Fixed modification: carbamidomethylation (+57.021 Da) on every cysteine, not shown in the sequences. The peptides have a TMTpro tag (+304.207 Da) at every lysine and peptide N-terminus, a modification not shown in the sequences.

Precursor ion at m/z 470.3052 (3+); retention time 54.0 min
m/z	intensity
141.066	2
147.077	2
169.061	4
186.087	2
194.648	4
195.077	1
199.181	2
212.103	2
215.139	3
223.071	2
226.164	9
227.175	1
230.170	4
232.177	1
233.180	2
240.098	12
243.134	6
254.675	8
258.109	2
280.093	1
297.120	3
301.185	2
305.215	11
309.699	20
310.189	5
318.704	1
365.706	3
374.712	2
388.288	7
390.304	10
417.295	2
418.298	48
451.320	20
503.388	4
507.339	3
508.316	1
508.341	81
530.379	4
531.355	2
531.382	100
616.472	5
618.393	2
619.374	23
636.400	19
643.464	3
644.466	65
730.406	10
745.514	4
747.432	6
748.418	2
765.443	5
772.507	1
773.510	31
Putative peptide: ILLEQGK
Estimated probability: 98%
Modified residues: only the fixed ones
Formula: C52[13C]14H115N11[15N]4O17
Calculated monoisotopic mass: 1407.8946 Da
Ions assigned:
186.087  internal QG
199.181  internal LL-CO
215.139  internal LE-CO
226.164  y1 2+
227.175  internal LL
240.098  internal EQ-H2O
243.134  internal LE
254.675  y2 2+
258.109  internal EQ
305.215  cleaved tag
310.189  y3-NH3 2+
318.704  y3 2+
374.712  y4-NH3 2+
390.304  a1
418.298  b1
451.320  y1
503.388  a2
508.341  y2
531.382  b2
616.472  a3
618.393  y3-H2O
619.374  y3-NH3
636.400  y3
644.466  b3
745.514  a4
747.432  y4-H2O
748.418  y4-NH3
765.443  y4
773.510  b4

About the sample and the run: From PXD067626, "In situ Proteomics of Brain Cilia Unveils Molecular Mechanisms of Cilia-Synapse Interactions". Organism(s): Mus musculus. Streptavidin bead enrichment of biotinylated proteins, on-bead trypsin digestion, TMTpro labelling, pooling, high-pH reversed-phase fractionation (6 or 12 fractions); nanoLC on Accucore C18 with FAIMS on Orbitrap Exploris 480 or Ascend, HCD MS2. Sample details: extract: streptavidin-enriched biotinylated proteins; fraction: fraction 8. Digested with trypsin. The experiment used HCD for fragmentation.